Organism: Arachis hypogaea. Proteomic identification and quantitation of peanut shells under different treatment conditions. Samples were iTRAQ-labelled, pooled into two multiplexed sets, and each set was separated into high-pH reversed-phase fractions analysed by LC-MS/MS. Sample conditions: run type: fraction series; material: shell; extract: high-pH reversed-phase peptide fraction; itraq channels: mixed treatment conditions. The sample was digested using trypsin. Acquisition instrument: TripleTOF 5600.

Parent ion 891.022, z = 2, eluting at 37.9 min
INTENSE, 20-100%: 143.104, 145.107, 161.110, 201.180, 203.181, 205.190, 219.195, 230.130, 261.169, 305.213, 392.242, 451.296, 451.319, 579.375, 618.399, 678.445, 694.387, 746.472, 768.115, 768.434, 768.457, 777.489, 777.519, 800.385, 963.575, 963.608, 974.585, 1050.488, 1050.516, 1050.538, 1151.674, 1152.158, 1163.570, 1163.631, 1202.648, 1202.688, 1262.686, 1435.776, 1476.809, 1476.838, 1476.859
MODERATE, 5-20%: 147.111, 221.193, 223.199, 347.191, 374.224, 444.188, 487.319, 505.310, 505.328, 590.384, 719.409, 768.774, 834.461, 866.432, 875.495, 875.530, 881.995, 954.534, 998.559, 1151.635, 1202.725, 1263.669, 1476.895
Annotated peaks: 305.213 cleaved tag, 392.242 b1, 451.319 y1, 487.319 b2-H2O, 505.328 b2, 579.375 y2, 746.472 b4, 875.530 b5, 974.585 b6, 1202.688 b8
Candidates:
#1 (+304.21)-SILQEVLDQK(+304.21) (almost certain)
Modifications: an iTRAQ 8-plex tag on the N-terminus and an iTRAQ 8-plex tag on K10 | Calculated monoisotopic mass: 1780.0556 Da | Bonds covered: 7 of 9 | Neutral mass: 1780.029 Da | Stretches of unproven order: L3-Q4, L7-D8